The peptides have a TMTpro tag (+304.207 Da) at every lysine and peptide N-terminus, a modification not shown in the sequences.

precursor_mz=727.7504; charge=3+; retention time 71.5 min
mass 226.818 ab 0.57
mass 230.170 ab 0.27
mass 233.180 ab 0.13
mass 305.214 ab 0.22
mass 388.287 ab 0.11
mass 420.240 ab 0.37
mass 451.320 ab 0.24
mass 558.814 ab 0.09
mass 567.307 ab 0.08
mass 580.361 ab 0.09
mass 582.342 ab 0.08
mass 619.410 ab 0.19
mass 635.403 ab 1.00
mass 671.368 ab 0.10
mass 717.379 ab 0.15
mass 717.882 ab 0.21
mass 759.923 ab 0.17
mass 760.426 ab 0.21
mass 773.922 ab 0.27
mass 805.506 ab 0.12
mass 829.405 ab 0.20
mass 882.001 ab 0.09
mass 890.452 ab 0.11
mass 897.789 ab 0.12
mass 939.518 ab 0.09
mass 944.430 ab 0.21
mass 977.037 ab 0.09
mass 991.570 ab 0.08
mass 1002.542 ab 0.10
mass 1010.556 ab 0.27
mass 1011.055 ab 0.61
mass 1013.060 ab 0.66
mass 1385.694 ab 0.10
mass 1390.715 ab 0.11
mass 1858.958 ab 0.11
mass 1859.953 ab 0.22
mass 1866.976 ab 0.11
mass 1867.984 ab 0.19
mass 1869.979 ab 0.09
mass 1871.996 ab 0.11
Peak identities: 451.32 = y1, 635.40 = y3, 805.51 = y5, 619.41 = y6^2, 420.24 = b1, 567.31 = b2, 829.41 = b4, 944.43 = b5, 717.38 = b7^2, 773.92 = b8^2, 305.21 = tag ion, 717.88 = b7^2 iso1
Peptide: DFFDDKGLPSK (firm, 99%)
Matched intensity: 39%
Bonds covered: 8 of 10
Stretches of unproven order: F3-D4, P9-S10

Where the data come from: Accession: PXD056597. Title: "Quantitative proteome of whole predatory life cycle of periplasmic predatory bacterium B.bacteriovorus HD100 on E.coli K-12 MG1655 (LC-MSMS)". The origin of the sample is Bdellovibrio bacteriovorus HD100. Experimental condition: strain: HD100 and K-12 MG1655; material: cell pellet; genotype: wild type; medium: Ca/HEPES buffer. Digestion: trypsin. Acquisition instrument: Orbitrap Fusion Lumos.